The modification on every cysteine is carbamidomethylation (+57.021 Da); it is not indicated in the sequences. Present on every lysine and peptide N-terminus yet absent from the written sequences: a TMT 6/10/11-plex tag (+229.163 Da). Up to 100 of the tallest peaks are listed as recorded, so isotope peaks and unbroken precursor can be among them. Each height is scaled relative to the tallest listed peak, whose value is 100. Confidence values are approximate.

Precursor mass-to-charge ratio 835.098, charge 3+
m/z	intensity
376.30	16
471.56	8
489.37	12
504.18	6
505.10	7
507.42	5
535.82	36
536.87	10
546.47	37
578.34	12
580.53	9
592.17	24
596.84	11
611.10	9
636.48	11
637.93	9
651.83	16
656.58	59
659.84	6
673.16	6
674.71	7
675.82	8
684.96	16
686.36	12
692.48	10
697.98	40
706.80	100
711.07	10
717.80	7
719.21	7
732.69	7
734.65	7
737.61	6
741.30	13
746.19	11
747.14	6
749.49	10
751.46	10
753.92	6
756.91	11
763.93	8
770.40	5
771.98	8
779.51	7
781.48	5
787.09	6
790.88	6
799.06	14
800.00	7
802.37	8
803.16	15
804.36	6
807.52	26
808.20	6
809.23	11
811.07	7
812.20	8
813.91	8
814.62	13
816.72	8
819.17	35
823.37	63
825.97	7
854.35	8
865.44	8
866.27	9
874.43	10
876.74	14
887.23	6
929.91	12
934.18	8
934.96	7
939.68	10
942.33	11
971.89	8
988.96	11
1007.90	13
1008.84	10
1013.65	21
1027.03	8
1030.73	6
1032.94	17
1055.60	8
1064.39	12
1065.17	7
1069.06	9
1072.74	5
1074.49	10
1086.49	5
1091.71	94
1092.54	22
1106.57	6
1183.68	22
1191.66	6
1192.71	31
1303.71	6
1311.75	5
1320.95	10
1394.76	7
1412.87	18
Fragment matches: 376.30: y(1) +K, 489.37: y(2) +I, 636.48: y(3) +F, 751.46: y(4) +D, 865.44: y(5) +N, 1091.71: y(7) +PE, 546.47: y(7)²⁺, 1192.71: y(8) +T, 1320.95: y(9) +Q, 746.19: y(11)²⁺ +GL, 781.48: y(12)²⁺ +A, 874.43: y(13)²⁺ +W, 1069.06: y(18)²⁺, 942.33: b(7), 1013.65: b(8) +A, 507.42: b(8)²⁺, 535.82: b(9)²⁺ +G, 1183.68: b(10) +L, 1311.75: b(11) +Q, 656.58: b(11)²⁺, 1412.87: b(12) +T, 706.80: b(12)²⁺, 1007.90: b(17)²⁺, 1394.76: b(12)-H2O, 697.98: b(12)-H2O²⁺, 1092.54: y(7) isotope
Peptide call: HM[Oxidation]GGGAWAGLQTPENDFIK, 0.99
Molecular formula: C106[13C]8H173N27[15N]2O32S; Monoisotopic mass: 2502.2731 Da; Matched intensity: 45%; Bonds covered: 13 of 18; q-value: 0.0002; Protein match: CRE-RME-8 protein (PAPYR_609, A0ABQ8UXX0); Protein positions: 1489-1507; Taxon: Paratrimastix pyriformis; Order not shown by the fragments: M2-A6, P13-E14

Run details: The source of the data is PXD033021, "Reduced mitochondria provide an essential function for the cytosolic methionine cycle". Derived from Paratrimastix pyriformis. Conditions of this sample: material: cells; tmt channels: differential centrifugation subcellular fractions (LOPIT). Enzyme: trypsin. Fragment spectra were generated by CID and measured on Orbitrap Fusion. Fragment m/z values are accurate only to about 0.5.